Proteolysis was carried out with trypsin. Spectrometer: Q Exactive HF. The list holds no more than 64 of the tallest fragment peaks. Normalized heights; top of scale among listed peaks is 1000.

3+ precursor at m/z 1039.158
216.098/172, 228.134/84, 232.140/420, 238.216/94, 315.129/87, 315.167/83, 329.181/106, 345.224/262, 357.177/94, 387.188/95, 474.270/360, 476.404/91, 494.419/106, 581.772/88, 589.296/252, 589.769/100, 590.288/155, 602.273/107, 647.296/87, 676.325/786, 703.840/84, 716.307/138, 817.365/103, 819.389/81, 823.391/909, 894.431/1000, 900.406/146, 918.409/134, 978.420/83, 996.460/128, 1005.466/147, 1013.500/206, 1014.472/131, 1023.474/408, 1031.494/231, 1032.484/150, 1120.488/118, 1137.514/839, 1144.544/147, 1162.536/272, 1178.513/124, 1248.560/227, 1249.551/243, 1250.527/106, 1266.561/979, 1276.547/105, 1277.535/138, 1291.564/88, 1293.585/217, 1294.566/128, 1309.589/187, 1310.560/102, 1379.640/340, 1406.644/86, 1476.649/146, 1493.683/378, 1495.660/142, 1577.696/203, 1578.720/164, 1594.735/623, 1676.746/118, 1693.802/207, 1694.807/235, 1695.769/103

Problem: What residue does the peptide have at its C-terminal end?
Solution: Arginine, symbol R.

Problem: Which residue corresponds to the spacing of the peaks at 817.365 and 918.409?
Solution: The gap amounts to 101.044; the matching residue is threonine (T) at residue mass 101.048.

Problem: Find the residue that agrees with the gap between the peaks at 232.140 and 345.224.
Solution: Spacing 113.084 -> leucine or isoleucine (L/I), residue mass 113.084.

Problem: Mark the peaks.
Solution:
- y2 +GR, 232.140
- y3 +L, 345.224
- y4 +E, 474.270
- y5 +D, 589.296
- y6 +S, 676.325
- y7 +F, 823.391
- y8 +A, 894.431
- y9 +E, 1023.474
- y10 +N, 1137.514
- y11 +E, 1266.561
- y12 +L, 1379.640
- y13 +N, 1493.683
- y14 +T, 1594.735
- y15 +V, 1693.802
- b4, 387.188
- b6 +SQ, 602.273
- b8 +NT, 817.365
- b9 +T, 918.409
- b10 +L, 1031.494
- b11 +M, 1162.536
- b12 +M[Oxidation], 1309.589
- y9-18, 1005.466
- y10-17, 1120.488
- y11-18, 1248.560
- y13-17, 1476.649
- y14-17, 1577.696
- b9-18, 900.406
- b10-18, 1013.500
- b10-17, 1014.472
- b11-18, 1144.544
- b12-18, 1291.564
- int. SQ, 216.098
- int. NL, 228.134
- int. NEA, 315.129
- int. VTN, 315.167
- int. TNL, 329.181
- int. NLE, 357.177
- y15 M+1, 1694.807

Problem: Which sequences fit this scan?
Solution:
1. AISDSQNTTLMM[Oxidation]IVTNLENEAFSDELGR - 0.95